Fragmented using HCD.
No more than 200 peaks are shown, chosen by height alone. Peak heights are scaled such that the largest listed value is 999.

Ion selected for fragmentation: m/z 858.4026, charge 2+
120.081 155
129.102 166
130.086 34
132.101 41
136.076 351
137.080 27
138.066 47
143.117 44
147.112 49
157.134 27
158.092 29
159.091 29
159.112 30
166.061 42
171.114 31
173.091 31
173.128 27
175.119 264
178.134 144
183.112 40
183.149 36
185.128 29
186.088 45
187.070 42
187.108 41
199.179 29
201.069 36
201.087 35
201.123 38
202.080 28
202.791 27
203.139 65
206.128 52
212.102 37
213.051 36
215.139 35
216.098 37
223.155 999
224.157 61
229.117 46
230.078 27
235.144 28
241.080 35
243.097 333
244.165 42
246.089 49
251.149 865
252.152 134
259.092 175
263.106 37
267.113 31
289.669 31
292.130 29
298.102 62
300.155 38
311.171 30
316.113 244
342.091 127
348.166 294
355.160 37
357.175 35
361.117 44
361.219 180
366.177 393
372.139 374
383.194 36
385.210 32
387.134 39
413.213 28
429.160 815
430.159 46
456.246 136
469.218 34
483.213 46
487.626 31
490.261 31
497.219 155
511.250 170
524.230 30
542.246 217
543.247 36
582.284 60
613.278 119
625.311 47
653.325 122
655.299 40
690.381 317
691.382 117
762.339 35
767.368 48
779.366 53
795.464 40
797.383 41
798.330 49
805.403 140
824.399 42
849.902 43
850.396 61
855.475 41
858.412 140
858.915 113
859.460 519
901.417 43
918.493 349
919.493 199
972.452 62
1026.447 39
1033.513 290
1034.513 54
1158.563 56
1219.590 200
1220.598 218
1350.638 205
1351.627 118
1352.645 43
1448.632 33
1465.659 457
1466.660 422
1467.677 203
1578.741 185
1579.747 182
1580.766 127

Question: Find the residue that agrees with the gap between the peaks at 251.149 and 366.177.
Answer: The step is 115.028; aspartate (D) has residue mass 115.027 and matches it.

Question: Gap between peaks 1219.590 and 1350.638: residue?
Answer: The difference is 131.048, which corresponds to methionine (M), residue mass 131.040.

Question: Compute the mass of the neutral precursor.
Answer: It is 1714.791 Da, since (m/z − 1.00728) × 2 gives that value.

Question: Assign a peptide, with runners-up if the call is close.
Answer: HLDMWDLDTVESVR
Reliability: 99%

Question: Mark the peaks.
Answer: 223.16 -> a2; 251.15 -> b2; 1465.66 -> y12; 1466.66 -> y12 isotope; 366.18 -> b3; 918.49 -> y8; 690.38 -> y6; 348.17 -> b3-H2O; 1033.51 -> y9; 175.12 -> y1; 1220.60 -> y10 isotope; 1350.64 -> y11; 1219.59 -> y10; 919.49 -> y8 isotope; 1578.74 -> y13; 1579.75 -> y13 isotope; 361.22 -> y3; 497.22 -> b4; 805.40 -> y7; 252.15 -> b2 isotope; 691.38 -> y6 isotope; 224.16 -> a2 isotope; 1034.51 -> y9 isotope; 798.33 -> b6; 229.12 -> internal LD; 849.90 -> precursor-NH3++; 187.11 -> internal SV; 183.11 -> internal TV-H2O; 1026.45 -> b8; 201.12 -> internal TV; 762.34 -> b13-H2O++; 1448.63 -> y12-NH3; 490.26 -> y4; 159.11 -> internal SV-CO; 159.09 -> Imm-W; 158.09 -> y1-NH3; 173.13 -> internal TV-CO

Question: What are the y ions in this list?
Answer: y1, y3, y4, y6, y7, y8, y9, y10, y11, y12 and y13.

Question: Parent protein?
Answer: Protein unc-13 homolog D (UNC13D, Q70J99), residues 201 to 214.

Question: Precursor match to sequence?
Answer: Taking 858.4065 as the calculated m/z, the error equals -4.6 ppm.

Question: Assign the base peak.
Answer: m/z 223.155 is identified as a2, representing the first 2 residues (HL), charge 1+, minus CO.